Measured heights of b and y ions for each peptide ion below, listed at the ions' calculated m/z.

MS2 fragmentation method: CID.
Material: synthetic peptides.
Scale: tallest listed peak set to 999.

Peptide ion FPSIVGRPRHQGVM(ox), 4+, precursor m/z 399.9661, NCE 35
166.05 68 y(1)
245.13 32 b(2)
248.46 1 y(6)+++
265.12 8 y(2)
322.14 7 y(3)
332.16 2 b(3)
332.84 2 y(8)+++
337.53 3 b(9)+++
351.85 50 y(9)+++
372.18 42 y(6)++
383.22 31 b(10)+++
422.57 6 y(11)+++
425.91 12 b(11)+++
445.24 125 b(4)
450.20 10 y(4)
477.94 569 b(13)+++
483.93 999 y(13)+++
498.76 37 y(8)++
505.80 19 b(9)++
527.27 25 y(9)++
574.33 2 b(10)++
576.81 54 y(10)++
587.26 2 y(5)
601.33 6 b(6)
633.35 41 y(11)++
638.36 1 b(11)++
666.87 73 b(12)++
676.86 29 y(12)++
725.39 1 y(13)++
743.36 1 y(6)
840.41 1 y(7)

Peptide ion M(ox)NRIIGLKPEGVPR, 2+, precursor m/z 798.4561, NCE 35
262.09 9 b(2)
272.17 104 y(2)
371.24 20 y(3)
407.73 8 b(7)++
418.19 64 b(3)
428.26 999 y(4)
471.78 11 b(8)++
476.78 9 y(9)++
520.31 34 b(9)++
531.27 28 b(4)
533.32 31 y(10)++
557.30 15 y(5)
644.35 80 b(5)
654.36 355 y(6)
662.87 163 b(12)++
667.92 140 y(12)++
701.38 104 b(6)
711.40 24 b(13)++
724.94 159 y(13)++
782.45 248 y(7)
814.46 150 b(7)
895.54 69 y(8)
942.56 75 b(8)
952.56 257 y(9)
1065.64 213 y(10)
1168.65 559 b(10)
1178.73 263 y(11)
1225.67 7 b(11)
1324.74 127 b(12)
1421.79 82 b(13)

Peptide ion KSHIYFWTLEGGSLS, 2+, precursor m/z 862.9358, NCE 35
306.17 2 y(3)
353.19 13 b(3)
363.19 7 y(4)
420.21 33 y(5)
466.28 95 b(4)
532.27 9 b(8)++
549.25 53 y(6)
588.81 9 b(9)++
629.34 138 b(5)
653.33 52 b(10)++
662.34 58 y(7)
681.85 37 b(11)++
710.36 145 b(12)++
753.87 559 b(13)++
755.37 13 y(13)++
763.38 123 y(8)
776.41 247 b(6)
810.41 999 b(14)++
949.46 135 y(9)
962.49 270 b(7)
1063.54 122 b(8)
1096.53 73 y(10)
1176.62 188 b(9)
1259.59 59 y(11)
1305.66 222 b(10)
1362.68 40 b(11)
1372.68 8 y(12)
1419.71 35 b(12)
1506.74 29 b(13)
1509.74 23 y(13)
1596.77 8 y(14)
1619.82 1 b(14)

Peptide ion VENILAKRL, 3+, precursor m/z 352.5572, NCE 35
132.10 5 y(1)
208.65 1 y(3)++
229.12 69 b(2)
244.17 11 y(4)++
288.20 5 y(2)
300.71 13 y(5)++
343.16 4 b(3)
357.26 12 y(6)++
414.28 468 y(7)++
416.30 10 y(3)
456.25 13 b(4)
462.78 22 b(8)++
478.80 999 y(8)++
487.34 29 y(4)
569.33 2 b(5)
600.42 25 y(5)
640.37 1 b(6)
713.50 1 y(6)

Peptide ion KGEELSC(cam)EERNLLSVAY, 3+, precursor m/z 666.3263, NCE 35
186.12 1 b(2)
253.12 74 y(2)
279.15 2 b(5)++
315.17 2 b(3)
352.19 9 y(3)
402.68 1 b(7)++
439.22 33 y(4)
444.21 2 b(4)
467.20 17 b(8)++
468.27 5 y(8)++
531.72 8 b(9)++
552.30 13 y(5)
557.29 6 b(5)
597.31 7 y(10)++
609.77 14 b(10)++
644.33 14 b(6)
677.33 1 y(11)++
720.84 3 y(12)++
723.34 36 b(12)++
777.39 3 y(13)++
779.88 210 b(13)++
804.36 2 b(7)
823.40 121 b(14)++
841.91 2 y(14)++
872.93 660 b(15)++
908.45 999 b(16)++
933.40 5 b(8)
934.94 7 y(16)++
935.53 8 y(8)
1062.44 1 b(9)
1064.57 7 y(9)
1218.54 1 b(10)
1332.58 1 b(11)

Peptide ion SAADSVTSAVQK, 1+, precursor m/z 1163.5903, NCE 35
345.14 40 b(4)
374.24 107 y(3)
432.17 74 b(5)
445.28 139 y(4)
531.24 144 b(6)
532.31 383 y(5)
632.29 121 b(7)
633.36 544 y(6)
719.32 80 b(8)
732.43 52 y(7)
790.36 249 b(9)
819.46 999 y(8)
889.43 314 b(10)
934.48 187 y(9)
1005.52 192 y(10)
1017.48 96 b(11)
1076.56 17 y(11)

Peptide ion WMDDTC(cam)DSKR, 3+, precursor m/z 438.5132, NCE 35
152.11 1 y(2)++
175.12 20 y(1)
195.63 21 y(3)++
253.14 15 y(4)++
303.21 10 y(2)
318.13 40 b(2)
333.16 42 y(5)++
383.68 146 y(6)++
433.15 999 b(3)
441.19 47 y(7)++
498.71 479 y(8)++
505.27 13 y(4)
548.18 20 b(4)
564.23 252 y(9)++
570.21 13 b(9)++
649.23 17 b(5)
665.30 7 y(5)
766.35 1 y(6)
924.29 4 b(7)
1011.32 1 b(8)

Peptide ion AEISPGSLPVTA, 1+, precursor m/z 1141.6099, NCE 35
387.22 75 y(4)
401.20 5 b(4)
498.26 4 b(5)
500.31 38 y(5)
555.28 71 b(6)
642.31 119 b(7)
741.41 740 y(8)
755.39 999 b(8)
828.45 173 y(9)
852.45 27 b(9)
941.53 39 y(10)
951.51 180 b(10)
1052.56 221 b(11)